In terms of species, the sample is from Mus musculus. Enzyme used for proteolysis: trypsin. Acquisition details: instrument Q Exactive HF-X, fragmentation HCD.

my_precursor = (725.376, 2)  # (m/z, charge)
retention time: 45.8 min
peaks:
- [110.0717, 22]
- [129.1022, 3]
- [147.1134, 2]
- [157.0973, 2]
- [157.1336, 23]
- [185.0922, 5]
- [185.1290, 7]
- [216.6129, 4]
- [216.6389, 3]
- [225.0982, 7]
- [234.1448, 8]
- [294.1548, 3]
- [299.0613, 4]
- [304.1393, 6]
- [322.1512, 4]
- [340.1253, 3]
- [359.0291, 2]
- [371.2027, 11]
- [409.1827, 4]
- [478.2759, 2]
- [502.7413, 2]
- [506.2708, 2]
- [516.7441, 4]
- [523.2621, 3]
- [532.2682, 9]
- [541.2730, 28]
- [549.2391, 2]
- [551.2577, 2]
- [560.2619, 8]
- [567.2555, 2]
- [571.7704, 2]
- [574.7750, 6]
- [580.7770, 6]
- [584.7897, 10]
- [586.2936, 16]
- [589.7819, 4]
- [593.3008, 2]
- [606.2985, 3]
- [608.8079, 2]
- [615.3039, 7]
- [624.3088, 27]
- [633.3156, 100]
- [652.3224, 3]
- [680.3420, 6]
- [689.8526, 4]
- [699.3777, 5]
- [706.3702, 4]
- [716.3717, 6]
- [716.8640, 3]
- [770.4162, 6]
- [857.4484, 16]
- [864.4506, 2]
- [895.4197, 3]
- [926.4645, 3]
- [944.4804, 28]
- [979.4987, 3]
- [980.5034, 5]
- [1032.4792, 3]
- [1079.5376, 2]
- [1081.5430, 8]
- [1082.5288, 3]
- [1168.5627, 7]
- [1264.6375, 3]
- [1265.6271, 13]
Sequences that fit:
#1 ALPSHSSAISQHSK: 99%
PTMs: none
Precursor neutral mass: 1448.737 Da
Stretches of unproven order: S10-Q11
Peak labels:
110.0717: H immonium
129.1022: y1-H2O
147.1134: y1
157.0973: int(PS-CO)
157.1336: a2
185.0922: int(PS)
185.1290: b2
225.0982: int(SH)
234.1448: y2
304.1393: int(PSH-H2O)
322.1512: int(PSH)
371.2027: y3
409.1827: int(PSHS)
478.2759: a5
506.2708: b5
532.2682: y10-H2O++
541.2730: y10++
567.2555: int(PSHSSA)
584.7897: y11++
586.2936: y5
593.3008: b6
608.8079: b12++
624.3088: y12-H2O++
633.3156: y12++
652.3224: b13++
680.3420: b7
689.8526: y13++
699.3777: y6
716.3717: prec-H2O++
716.8640: prec-NH3++
770.4162: y7
857.4484: y8
864.4506: b9
926.4645: y9-H2O
944.4804: y9
1079.5376: b11
1081.5430: y10
1168.5627: y11
1265.6271: y12